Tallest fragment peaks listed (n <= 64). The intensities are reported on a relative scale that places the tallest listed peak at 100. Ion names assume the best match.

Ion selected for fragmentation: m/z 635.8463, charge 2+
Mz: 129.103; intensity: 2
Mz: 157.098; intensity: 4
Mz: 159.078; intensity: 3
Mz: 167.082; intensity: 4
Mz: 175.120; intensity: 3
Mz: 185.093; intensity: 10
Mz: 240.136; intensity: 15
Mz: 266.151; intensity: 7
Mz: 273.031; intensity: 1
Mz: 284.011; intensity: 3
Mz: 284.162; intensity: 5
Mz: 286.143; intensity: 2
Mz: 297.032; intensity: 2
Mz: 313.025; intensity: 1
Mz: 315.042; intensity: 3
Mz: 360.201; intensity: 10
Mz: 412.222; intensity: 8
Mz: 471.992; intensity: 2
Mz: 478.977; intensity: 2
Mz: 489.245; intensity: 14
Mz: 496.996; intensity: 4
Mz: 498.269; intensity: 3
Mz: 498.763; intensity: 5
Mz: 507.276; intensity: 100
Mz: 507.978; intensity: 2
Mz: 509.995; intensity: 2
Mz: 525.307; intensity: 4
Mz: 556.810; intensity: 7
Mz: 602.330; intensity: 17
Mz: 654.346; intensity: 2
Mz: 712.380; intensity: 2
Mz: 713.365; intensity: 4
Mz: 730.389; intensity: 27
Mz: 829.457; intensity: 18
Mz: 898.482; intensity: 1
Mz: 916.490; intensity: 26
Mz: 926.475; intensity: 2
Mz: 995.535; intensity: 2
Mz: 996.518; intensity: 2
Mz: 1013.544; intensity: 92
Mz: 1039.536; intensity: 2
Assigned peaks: y1 +R 175.120, y3 +GQ 360.201, y4 +Q[+0.9840] 489.245, y5 +I 602.330, y6 +Q 730.389, y7 +V 829.457, y8 +S 916.490, y9 +P 1013.544, y9 2+ 507.276, y10 2+ +V 556.810, b2 +AS 159.078, y6-NH3 713.365, y8-H2O 898.482, y9-H2O 995.535, y9-NH3 996.518, y9-H2O 2+ 498.269, y9-NH3 2+ 498.763, b3-H2O 240.136, int(PS-CO) 157.098, int(PS-H2O) 167.082, int(PS) 185.093, int(SVP-H2O) 266.151, int(SVP) 284.162, int(PSVQ) 412.222, int(PSVQI) 525.307, int(PSVQIQ[+0.9840]) 654.346
Proposed peptides:
1) ASVPSVQIQ[+0.9840]GQR - 98%
PTMs: deamidation on Q9; Elemental formula: C53H91N17O19; Mass error: +8.1 ppm; Explained intensity: 93%; Bond coverage: 9 of 11; Neutral mass: 1269.678 Da

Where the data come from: The biological material was derived from Homo sapiens. Enzyme used for proteolysis: trypsin. These are HCD spectra.